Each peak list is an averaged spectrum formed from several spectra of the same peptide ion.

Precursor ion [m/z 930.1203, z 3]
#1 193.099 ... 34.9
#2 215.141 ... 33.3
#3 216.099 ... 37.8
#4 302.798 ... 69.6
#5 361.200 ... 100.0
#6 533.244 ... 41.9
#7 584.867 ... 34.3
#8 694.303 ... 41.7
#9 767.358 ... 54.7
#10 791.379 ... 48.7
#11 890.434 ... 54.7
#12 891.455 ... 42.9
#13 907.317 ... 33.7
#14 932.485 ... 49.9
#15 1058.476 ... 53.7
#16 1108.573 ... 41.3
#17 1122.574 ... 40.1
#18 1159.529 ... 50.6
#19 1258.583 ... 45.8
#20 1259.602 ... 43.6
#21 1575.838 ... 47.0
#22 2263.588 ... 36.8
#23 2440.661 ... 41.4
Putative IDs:
1. TIAGYPVLVSEEDGVVTGYASFGDWR, 90%
Formula: C127H186N30O41 | Calculated mass: 2787.3392 Da | Intensity explained: 39% | Order not shown by the fragments: T1-I2, A3-V15, G18-A20, S21-F22, G23-D24, W25-R26
Fragment annotation: 215.141 = b2, 361.200 = y2, 533.244 = y4, 767.358 = y6, 1058.476 = y9, 1159.529 = y10, 1258.583 = y11, 1259.602 = y11 M+1

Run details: The sample was prepared from Escherichia coli. Peptides were fragmented with HCD.